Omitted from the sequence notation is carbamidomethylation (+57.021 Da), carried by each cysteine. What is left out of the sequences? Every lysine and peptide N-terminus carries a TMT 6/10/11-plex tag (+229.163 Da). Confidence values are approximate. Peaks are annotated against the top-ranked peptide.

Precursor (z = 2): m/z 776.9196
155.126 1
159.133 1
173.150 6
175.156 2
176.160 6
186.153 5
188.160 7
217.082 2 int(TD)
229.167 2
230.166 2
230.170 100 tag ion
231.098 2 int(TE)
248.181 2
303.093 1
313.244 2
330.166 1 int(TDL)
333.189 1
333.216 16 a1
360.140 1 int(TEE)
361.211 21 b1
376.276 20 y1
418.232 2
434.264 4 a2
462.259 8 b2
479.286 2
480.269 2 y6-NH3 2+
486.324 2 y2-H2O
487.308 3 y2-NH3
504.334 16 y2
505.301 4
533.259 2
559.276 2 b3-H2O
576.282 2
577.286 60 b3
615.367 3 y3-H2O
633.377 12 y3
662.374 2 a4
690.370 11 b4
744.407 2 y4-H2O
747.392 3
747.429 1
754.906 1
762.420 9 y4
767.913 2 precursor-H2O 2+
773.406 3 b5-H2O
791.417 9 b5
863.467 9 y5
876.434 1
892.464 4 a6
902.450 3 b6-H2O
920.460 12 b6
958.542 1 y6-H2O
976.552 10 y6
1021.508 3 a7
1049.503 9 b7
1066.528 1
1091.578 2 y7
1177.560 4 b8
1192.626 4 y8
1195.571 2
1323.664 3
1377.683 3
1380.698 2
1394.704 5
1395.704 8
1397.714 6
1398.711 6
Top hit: MTDLTEEQK, confident, 99%
Mods: only the fixed ones; Error: +1.7 ppm; Protein's organism: Plasmodium falciparum; Stretches of unproven order: none

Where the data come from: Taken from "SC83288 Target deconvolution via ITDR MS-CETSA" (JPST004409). In terms of species, the sample is from Plasmodium falciparum. The sample: run type: fraction series; material: live cells; treatment: SC83288 dose series and vehicle (DMSO); thermal challenge temperature: 37 °C; TMT channels: 10-point SC83288 concentration range and DMSO; fraction: 8. Digestion protease: trypsin. Acquired on Q Exactive with HCD.